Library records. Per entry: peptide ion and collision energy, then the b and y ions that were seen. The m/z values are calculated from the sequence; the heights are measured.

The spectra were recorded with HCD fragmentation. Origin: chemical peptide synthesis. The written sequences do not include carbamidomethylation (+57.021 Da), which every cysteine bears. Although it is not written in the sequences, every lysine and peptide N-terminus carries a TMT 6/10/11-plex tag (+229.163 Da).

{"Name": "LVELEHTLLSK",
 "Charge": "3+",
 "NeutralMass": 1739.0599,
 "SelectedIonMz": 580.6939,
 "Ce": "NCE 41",
 "moz": [343.254, 376.276, 442.323, 463.308, 475.779, 526.303, 576.392, 582.845, 684.449, 689.476, 790.524, 813.492, 927.582, 950.551],
 "intensity": [19, 24, 18, 69, 36, 17, 60, 1, 48, 37, 24, 100, 2, 2],
 "label": ["b1", "y1", "b2", "y2", "b6++", "b7++", "y3", "b8++", "b4", "y4", "y5", "b5", "y6", "b6"]}

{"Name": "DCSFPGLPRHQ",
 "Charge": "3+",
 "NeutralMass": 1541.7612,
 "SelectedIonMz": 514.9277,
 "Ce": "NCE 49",
 "moz": [147.076, 284.135, 345.197, 440.236, 505.228, 537.289, 592.260, 650.373, 707.395, 739.328, 804.448, 893.402],
 "intensity": [21, 38, 100, 4, 67, 35, 43, 3, 13, 9, 10, 3],
 "label": ["y1", "y2", "b1", "y3", "b2", "y4", "b3", "y5", "y6", "b4", "y7", "b6"]}

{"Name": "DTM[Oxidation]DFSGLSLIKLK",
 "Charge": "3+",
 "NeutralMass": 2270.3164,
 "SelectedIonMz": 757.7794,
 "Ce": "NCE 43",
 "moz": [345.197, 376.276, 423.812, 446.245, 480.355, 489.360, 536.897, 580.413, 593.280, 636.955, 665.465, 708.307, 708.981, 782.516, 840.029, 846.618, 855.376, 942.408, 959.702, 999.429, 1072.786, 1112.513, 1159.818, 1199.545, 1329.923, 1416.955],
 "intensity": [74, 100, 19, 28, 17, 60, 15, 20, 3, 6, 15, 14, 7, 15, 4, 24, 3, 2, 14, 6, 5, 2, 11, 2, 3, 2],
 "label": ["b1", "y1", "y3++", "b2", "y4++", "y2", "y5++", "y6++", "b3", "y7++", "y8++", "b4", "y9++", "y10++", "y11++", "y3", "b5", "b6", "y4", "b7", "y5", "b8", "y6", "b9", "y8", "y9"]}

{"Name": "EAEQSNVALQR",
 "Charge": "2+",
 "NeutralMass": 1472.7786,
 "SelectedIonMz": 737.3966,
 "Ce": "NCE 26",
 "moz": [175.119, 359.213, 430.250, 559.292, 915.501, 1058.532, 1115.580],
 "intensity": [100, 100, 33, 67, 33, 33, 33],
 "label": ["y1", "b1", "b2", "b3", "y8", "b8", "y10"]}

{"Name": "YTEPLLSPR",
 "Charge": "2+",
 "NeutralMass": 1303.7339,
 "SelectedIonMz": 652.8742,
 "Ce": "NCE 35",
 "moz": [175.119, 272.172, 341.716, 359.204, 393.234, 472.288, 494.281, 585.372, 623.324, 682.425, 720.377, 811.467, 833.461, 912.515, 946.545, 1033.577],
 "intensity": [24, 33, 1, 14, 48, 7, 24, 2, 100, 87, 11, 9, 47, 27, 21, 15],
 "label": ["y1", "y2", "y6++", "y3", "b1", "y4", "b2", "y5", "b3", "y6", "b4", "y7", "b5", "y8", "b6", "b7"]}

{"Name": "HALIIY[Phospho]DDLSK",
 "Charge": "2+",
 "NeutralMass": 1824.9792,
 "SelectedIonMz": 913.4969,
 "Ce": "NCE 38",
 "moz": [367.229, 376.276, 438.266, 463.308, 551.350, 576.392, 664.434, 691.419, 777.518, 806.446, 1020.548, 1049.475, 1135.575, 1162.559, 1250.602, 1275.644, 1388.728, 1459.765],
 "intensity": [89, 65, 100, 39, 100, 60, 64, 40, 22, 12, 5, 16, 11, 26, 20, 18, 17, 13],
 "label": ["b1", "y1", "b2", "y2", "b3", "y3", "b4", "y4", "b5", "y5", "b6", "y6", "b7", "y7", "b8", "y8", "y9", "y10"]}

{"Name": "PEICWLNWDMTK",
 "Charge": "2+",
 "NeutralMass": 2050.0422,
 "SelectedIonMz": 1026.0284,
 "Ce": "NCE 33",
 "moz": [327.223, 376.276, 456.266, 477.323, 569.350, 608.364, 723.391, 729.380, 909.470, 915.460, 1023.513, 1028.544, 1136.597, 1142.587, 1322.677, 1328.666, 1443.693, 1482.707, 1574.733, 1595.791],
 "intensity": [3, 58, 84, 37, 51, 100, 30, 47, 25, 38, 42, 35, 26, 26, 13, 8, 24, 16, 4, 7],
 "label": ["b1", "y1", "b2", "y2", "b3", "y3", "y4", "b4", "y5", "b5", "y6", "b6", "y7", "b7", "y8", "b8", "b9", "y9", "b10", "y10"]}

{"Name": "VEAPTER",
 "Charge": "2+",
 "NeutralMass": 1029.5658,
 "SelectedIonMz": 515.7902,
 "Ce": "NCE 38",
 "moz": [175.119, 304.162, 329.239, 405.209, 458.281, 502.262, 529.318, 573.299, 626.371, 702.342, 727.419, 856.461],
 "intensity": [100, 7, 29, 1, 59, 17, 96, 52, 6, 30, 23, 24],
 "label": ["y1", "y2", "b1", "y3", "b2", "y4", "b3", "y5", "b4", "y6", "b5", "b6"]}

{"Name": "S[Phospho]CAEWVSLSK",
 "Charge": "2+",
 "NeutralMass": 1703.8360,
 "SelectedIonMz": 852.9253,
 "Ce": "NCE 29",
 "moz": [376.276, 397.169, 463.308, 557.199, 576.392, 628.236, 663.424, 757.279, 762.492, 943.358, 948.572, 1042.427, 1077.614, 1148.651, 1308.682],
 "intensity": [48, 40, 52, 4, 23, 20, 100, 33, 41, 16, 47, 22, 19, 11, 14],
 "label": ["y1", "b1", "y2", "b2", "y3", "b3", "y4", "b4", "y5", "b5", "y6", "b6", "y7", "y8", "y9"]}